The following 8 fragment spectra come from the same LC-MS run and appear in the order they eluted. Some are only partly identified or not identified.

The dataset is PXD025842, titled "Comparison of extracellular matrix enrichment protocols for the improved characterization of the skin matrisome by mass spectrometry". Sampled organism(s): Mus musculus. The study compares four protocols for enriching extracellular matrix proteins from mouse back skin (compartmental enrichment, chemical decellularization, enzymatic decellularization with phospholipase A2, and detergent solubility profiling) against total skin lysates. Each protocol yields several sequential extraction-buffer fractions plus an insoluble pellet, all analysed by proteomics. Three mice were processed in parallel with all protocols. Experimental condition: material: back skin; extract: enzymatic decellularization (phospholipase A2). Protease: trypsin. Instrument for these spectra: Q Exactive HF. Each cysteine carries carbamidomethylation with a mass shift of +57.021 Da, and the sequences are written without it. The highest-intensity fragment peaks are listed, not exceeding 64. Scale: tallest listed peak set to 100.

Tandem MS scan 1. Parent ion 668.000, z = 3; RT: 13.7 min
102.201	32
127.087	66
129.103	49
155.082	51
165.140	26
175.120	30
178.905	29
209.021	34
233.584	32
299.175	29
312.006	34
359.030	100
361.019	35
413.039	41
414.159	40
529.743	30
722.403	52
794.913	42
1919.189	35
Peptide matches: unidentified

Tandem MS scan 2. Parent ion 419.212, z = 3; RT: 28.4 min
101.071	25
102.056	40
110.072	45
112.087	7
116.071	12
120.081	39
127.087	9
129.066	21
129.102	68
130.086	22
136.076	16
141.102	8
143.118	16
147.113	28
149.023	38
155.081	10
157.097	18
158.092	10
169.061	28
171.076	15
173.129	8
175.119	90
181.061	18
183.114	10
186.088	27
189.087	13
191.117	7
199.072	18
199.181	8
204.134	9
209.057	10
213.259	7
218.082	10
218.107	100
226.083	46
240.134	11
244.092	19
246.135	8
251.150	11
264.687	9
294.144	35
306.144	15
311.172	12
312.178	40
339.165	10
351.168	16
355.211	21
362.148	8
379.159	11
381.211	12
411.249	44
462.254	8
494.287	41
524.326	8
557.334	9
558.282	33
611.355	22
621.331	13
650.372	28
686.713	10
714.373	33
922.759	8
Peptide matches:
1. ENLGQGVM[Oxidation]VHR - 0.90
Interpreted peaks: Imm-Q at 101.071 | a1 at 102.056 | Imm-H at 110.072 | Imm-R-NH3 at 112.087 | y1-NH3 at 158.092 | y1 at 175.119 | b2-H2O at 226.083 | b2 at 244.092 | y2 at 312.178 | b3-H2O at 339.165 | y3 at 411.249 | y4-CH4SO at 494.287 | y4 at 558.282 | y6-CH4SO at 650.372 | y6 at 714.373

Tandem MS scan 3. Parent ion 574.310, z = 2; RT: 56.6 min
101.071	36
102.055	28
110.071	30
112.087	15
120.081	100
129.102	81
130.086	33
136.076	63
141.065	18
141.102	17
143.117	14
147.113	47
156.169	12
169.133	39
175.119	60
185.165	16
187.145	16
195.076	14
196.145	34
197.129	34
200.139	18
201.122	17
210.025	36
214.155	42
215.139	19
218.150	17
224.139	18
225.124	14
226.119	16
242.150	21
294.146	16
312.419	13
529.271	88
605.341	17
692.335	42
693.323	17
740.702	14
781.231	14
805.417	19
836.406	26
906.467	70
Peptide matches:
1. QLTLYPGAER - 0.99
Interpreted peaks: a1 at 101.071 | Imm-E at 102.055 | Imm-R-NH3 at 112.087 | Imm-Y at 136.076 | y1 at 175.119 | a2 at 214.155 | b2-H2O at 224.139 | b2-NH3 at 225.124 | PGA internal at 226.119 | b2 at 242.150 | y5 at 529.271 | y6 at 692.335 | y7 at 805.417 | y8 at 906.467

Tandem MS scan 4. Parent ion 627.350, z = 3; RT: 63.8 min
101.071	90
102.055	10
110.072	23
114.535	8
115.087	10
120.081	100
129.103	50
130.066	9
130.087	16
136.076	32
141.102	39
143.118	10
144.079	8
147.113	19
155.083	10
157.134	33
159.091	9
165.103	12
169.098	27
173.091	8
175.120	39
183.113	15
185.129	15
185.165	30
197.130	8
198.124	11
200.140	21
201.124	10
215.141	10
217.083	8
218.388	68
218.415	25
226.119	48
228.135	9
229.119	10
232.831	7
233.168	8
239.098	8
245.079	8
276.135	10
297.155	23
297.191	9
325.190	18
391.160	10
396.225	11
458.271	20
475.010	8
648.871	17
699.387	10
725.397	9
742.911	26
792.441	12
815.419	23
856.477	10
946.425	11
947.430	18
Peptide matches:
1. APQVSTPTLVEAARNLGR - 0.90
Interpreted peaks: Imm-Q at 101.071 | Imm-E at 102.055 | a2 at 141.102 | b2 at 169.098 | y1 at 175.120 | b3 at 297.155 | b4 at 396.225 | y12(2+) at 648.871 | y13(2+) at 699.387 | y14(2+) at 742.911 | y15(2+) at 792.441 | y16(2+) at 856.477

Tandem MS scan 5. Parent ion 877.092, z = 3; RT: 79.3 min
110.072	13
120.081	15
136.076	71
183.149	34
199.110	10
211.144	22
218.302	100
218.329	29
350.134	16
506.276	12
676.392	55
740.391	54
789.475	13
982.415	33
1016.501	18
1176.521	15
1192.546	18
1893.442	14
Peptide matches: not identified

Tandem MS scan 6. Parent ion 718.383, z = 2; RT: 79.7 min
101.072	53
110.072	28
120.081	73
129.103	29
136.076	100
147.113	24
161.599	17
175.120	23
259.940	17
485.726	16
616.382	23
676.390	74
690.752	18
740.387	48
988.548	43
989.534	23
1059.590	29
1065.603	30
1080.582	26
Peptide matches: not identified

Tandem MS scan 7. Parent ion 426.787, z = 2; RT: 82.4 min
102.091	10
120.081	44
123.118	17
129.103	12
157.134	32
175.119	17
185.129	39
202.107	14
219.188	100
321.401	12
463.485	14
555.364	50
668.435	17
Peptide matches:
1. ALLPGLLR - 0.90
Interpreted peaks: a2 at 157.134 | y1 at 175.119 | b2 at 185.129 | y5 at 555.364 | y6 at 668.435

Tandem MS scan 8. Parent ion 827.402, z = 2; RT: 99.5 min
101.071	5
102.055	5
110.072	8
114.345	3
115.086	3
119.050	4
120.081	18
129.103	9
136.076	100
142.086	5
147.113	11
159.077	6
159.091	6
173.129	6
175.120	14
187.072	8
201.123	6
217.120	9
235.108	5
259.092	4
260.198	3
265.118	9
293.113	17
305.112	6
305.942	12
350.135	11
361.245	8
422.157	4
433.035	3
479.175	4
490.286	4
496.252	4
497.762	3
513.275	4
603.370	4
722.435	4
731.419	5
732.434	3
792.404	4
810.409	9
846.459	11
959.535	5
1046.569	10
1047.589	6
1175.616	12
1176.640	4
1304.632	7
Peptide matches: no confident match